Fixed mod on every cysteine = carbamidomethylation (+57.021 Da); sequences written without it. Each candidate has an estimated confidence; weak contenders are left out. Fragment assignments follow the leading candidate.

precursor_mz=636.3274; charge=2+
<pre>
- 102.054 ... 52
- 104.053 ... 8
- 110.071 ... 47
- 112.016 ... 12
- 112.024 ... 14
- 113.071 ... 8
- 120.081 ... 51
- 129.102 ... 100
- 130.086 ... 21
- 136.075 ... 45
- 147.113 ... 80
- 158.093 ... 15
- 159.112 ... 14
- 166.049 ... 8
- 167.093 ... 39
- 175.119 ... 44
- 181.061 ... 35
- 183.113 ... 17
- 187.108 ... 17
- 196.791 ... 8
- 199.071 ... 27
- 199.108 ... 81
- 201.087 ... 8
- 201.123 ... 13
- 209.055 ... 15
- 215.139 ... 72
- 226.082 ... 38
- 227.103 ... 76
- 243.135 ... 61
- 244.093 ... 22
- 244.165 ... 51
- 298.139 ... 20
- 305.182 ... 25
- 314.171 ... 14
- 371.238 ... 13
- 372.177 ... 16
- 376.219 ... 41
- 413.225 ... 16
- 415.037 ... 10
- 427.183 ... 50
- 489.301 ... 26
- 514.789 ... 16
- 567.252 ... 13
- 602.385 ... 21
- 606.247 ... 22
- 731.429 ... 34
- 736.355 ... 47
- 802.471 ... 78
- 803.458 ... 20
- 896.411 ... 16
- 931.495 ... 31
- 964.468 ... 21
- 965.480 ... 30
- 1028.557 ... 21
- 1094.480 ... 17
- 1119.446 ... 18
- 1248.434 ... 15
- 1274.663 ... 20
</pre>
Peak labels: 147.113 is y1 +K, 305.182 is y3 +SA, 376.219 is y4 +A, 489.301 is y5 +I, 602.385 is y6 +I, 731.429 is y7 +E, 802.471 is y8 +A, 931.495 is y9 +E, 1028.557 is y10 +P, 514.789 is y10^2, 244.093 is b2 +EN, 129.102 is y1-H2O, 130.086 is y1-NH3, 201.123 is y2-NH3, 226.082 is b2-H2O, 102.054 is a1, 298.139 is PEA internal, 314.171 is AEI internal, 427.183 is PEAE internal
Top candidate: ENPEAEIIASAK (prob. 99%)
Modifications: none; Elemental formula: C54H90N14O21; Error: -0.2 ppm; Matched intensity: 40%; Protein: Metallo-beta-lactamase (TPE_1223, S5ZZK3); Protein positions: 98-109; Neutral mass: 1270.640 Da

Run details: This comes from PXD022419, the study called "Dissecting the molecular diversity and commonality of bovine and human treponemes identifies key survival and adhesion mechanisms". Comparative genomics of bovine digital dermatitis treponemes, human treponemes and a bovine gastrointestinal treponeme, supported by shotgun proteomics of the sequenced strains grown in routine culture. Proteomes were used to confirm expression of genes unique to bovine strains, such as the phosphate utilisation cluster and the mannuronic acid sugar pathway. Experimental condition: organism: Treponema pedis; material: cell pellet. Digestion protease: trypsin. The instrument used was Q Exactive.